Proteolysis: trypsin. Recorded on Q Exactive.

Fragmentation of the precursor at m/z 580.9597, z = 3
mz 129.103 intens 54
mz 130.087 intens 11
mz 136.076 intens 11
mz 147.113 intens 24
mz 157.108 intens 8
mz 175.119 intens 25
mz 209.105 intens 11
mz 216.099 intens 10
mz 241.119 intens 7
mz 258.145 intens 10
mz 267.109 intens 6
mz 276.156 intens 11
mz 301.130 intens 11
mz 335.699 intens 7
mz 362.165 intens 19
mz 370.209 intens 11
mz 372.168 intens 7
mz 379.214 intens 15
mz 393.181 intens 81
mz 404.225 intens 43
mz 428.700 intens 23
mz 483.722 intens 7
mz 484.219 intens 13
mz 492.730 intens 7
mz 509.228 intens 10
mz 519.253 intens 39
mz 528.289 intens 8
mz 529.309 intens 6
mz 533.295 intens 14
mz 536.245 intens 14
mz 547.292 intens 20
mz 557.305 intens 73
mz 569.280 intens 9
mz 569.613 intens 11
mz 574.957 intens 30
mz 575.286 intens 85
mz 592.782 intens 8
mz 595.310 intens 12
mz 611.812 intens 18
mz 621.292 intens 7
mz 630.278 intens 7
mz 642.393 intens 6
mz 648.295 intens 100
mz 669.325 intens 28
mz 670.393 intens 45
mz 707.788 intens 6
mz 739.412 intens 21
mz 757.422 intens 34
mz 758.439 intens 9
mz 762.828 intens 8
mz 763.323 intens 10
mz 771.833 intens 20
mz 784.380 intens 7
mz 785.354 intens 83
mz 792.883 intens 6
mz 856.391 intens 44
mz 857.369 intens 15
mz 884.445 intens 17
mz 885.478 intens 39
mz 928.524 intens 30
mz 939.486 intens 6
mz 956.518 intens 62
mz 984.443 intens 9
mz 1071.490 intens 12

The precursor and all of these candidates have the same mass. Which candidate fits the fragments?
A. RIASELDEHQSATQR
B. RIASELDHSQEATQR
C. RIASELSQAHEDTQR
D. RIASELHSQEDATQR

C - RIASELSQAHEDTQR. The counts of b and y ions that match are 10 for A, 11 for B, 24 for C and 10 for D.

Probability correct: 0.99
Fragment ions:
m/z 175.12: y1
m/z 404.23: y3
m/z 519.25: y4
m/z 648.30: y5
m/z 785.35: y6
m/z 393.18: y6++
m/z 856.39: y7
m/z 428.70: y7++
m/z 984.44: y8
m/z 492.73: y8++
m/z 1071.49: y9
m/z 536.25: y9++
m/z 592.78: y10++
m/z 792.88: y14++
m/z 557.31: b5
m/z 670.39: b6
m/z 335.70: b6++
m/z 757.42: b7
m/z 379.21: b7++
m/z 885.48: b8
m/z 956.52: b9
m/z 547.29: b10++
m/z 611.81: b11++
m/z 669.33: b12++
m/z 157.11: y1-H2O
m/z 483.72: y8-H2O++
m/z 484.22: y8-NH3++
m/z 739.41: b7-H2O
m/z 370.21: b7-H2O++
m/z 939.49: b9-NH3
m/z 529.31: a5
m/z 642.39: a6
m/z 928.52: a9
m/z 574.96: p-H2O+++
m/z 575.29: p-NH3+++
m/z 209.11: internal AH
m/z 216.10: internal SQ
m/z 267.11: internal HE